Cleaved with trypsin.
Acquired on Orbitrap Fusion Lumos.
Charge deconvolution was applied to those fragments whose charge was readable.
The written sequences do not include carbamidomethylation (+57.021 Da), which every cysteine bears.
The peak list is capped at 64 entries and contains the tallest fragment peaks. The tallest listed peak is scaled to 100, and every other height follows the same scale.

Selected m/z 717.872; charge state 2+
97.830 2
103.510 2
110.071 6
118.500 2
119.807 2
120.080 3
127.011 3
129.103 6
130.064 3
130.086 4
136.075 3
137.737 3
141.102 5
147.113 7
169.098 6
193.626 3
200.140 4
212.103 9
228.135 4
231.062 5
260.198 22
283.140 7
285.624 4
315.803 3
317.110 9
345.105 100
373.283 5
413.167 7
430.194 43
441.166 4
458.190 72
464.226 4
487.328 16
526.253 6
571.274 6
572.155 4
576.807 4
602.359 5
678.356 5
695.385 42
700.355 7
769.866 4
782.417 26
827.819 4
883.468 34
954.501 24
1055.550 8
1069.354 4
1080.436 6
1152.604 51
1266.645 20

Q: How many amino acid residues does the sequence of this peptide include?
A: Length: 15 residues.

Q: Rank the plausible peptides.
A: APNPTATSPPASAPR [firm, 99%]

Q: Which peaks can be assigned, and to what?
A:
a2	141.10
b2	169.10
b3	283.14
y12++	576.81
y7-NH3	678.36
y7	695.39
y8	782.42
y9	883.47
y10	954.50
y11	1055.55
y12	1152.60
y13	1266.65

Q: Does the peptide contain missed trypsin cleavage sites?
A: Missed sites: 0.

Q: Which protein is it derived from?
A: Coiled-coil domain-containing protein 71 (CCDC71, Q8IV32), residues 90 to 104.

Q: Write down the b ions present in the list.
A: b2 and b3.

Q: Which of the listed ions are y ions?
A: y7, y8, y9, y10, y11, y12 and y13.